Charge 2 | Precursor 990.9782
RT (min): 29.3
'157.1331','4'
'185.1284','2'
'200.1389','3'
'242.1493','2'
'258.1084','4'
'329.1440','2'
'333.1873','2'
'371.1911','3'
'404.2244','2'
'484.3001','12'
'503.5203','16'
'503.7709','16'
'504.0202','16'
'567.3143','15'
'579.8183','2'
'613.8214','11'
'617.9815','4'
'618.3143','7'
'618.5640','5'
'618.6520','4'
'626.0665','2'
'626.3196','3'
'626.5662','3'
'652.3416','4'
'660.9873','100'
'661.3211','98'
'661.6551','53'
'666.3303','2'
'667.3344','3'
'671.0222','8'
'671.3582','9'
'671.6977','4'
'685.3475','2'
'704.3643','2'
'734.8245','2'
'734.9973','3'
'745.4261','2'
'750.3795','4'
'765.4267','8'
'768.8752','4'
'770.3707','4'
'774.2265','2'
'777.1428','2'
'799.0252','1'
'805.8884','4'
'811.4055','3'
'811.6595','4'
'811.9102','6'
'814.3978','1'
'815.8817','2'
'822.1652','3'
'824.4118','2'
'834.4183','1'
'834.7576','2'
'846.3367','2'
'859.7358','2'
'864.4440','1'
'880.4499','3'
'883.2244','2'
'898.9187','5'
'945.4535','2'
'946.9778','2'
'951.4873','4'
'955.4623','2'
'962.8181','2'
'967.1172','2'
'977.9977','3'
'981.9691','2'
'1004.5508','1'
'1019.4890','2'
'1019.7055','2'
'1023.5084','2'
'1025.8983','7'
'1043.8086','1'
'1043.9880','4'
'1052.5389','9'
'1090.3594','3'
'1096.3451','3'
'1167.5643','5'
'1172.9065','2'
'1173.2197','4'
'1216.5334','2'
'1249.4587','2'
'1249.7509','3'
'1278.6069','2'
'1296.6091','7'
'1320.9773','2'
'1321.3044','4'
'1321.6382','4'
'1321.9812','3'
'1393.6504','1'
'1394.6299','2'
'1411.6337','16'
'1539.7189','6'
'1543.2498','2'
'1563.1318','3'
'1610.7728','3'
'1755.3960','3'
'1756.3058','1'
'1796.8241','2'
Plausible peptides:
  AIGEAKDEDTADIFTAASR (prob. 99%)
Modifications: none; Theoretical neutral mass: 1979.9436 Da; Error: -0.9 ppm; Intensity explained: 18%; Backbone bonds with an ion: 15 of 18; Observed mass: 1979.942 Da
Ions assigned: 333.1873 = y3+, 404.2244 = y4+, 652.3416 = y6+, 765.4267 = y7+, 880.4499 = y8+, 951.4873 = y9+, 1052.5389 = y10+, 1167.5643 = y11+, 1296.6091 = y12+, 1411.6337 = y13+, 1539.7189 = y14+, 770.3707 = y14++, 1610.7728 = y15+, 805.8884 = y15++, 1796.8241 = y17+, 898.9187 = y17++, 955.4623 = y18++, 185.1284 = b2+, 242.1493 = b3+, 371.1911 = b4+, 685.3475 = b7+, 814.3978 = b8+, 1216.5334 = b12+, 1278.6069 = y12-H2O+, 667.3344 = b7-H2O+, 815.8817 = b16-H2O++, 157.1331 = a2+, 981.9691 = p-H2O++

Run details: Taxonomy: Salmonella enterica subsp. enterica serovar Cerro. Conditions of this sample: strain: Cerro 87; material: cell lysate pull-down; medium: LB; treatment: PT-modified DNA probe B12 pull-down. The digesting enzyme was trypsin. Data acquired on Q Exactive.